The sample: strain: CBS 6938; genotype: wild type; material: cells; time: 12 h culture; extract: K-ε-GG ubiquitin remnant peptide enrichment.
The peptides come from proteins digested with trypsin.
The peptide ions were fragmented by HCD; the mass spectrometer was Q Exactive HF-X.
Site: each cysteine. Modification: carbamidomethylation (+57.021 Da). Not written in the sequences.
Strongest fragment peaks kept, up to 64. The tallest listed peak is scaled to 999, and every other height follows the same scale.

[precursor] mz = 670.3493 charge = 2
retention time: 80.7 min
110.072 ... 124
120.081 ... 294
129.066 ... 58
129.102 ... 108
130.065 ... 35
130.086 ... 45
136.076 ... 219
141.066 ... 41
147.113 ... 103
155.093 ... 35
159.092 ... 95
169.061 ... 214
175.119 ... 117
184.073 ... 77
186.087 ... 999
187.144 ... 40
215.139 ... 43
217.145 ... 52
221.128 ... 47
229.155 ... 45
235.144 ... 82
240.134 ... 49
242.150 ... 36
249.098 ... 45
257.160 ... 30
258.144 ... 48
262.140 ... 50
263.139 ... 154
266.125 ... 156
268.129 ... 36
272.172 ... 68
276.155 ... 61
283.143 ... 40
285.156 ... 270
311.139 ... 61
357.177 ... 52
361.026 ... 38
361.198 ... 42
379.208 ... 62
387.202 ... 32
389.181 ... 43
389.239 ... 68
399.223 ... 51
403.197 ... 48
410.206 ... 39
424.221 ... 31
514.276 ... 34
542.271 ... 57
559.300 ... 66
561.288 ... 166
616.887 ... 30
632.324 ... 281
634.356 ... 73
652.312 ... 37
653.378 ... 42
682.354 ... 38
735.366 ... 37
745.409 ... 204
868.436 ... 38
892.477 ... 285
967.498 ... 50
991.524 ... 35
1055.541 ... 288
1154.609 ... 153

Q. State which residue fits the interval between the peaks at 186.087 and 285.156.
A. The observed gap, 99.069, agrees with the residue mass of valine (V), 99.068.

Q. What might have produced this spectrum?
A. GQVYFIAGDLEK
Probability correct: 99%

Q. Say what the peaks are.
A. {"186.087": "b2", "120.081": "F immonium", "1055.541": "y9", "892.477": "y8", "632.324": "y6", "285.156": "b3", "136.076": "Y immonium", "169.061": "b2-NH3", "745.409": "y7", "561.288": "y5", "263.139": "internal-VY", "1154.609": "y10", "129.102": "y1-H2O", "147.113": "y1", "235.144": "internal-VY-CO", "389.239": "y3", "276.155": "y2", "311.139": "internal-YF", "129.066": "internal-AG", "357.177": "internal-IAGD", "258.144": "y2-H2O", "130.086": "y1-NH3", "283.143": "internal-YF-CO", "410.206": "internal-VYF", "242.150": "internal-IAG", "268.129": "b3-NH3", "424.221": "internal-YFI", "257.160": "a3"}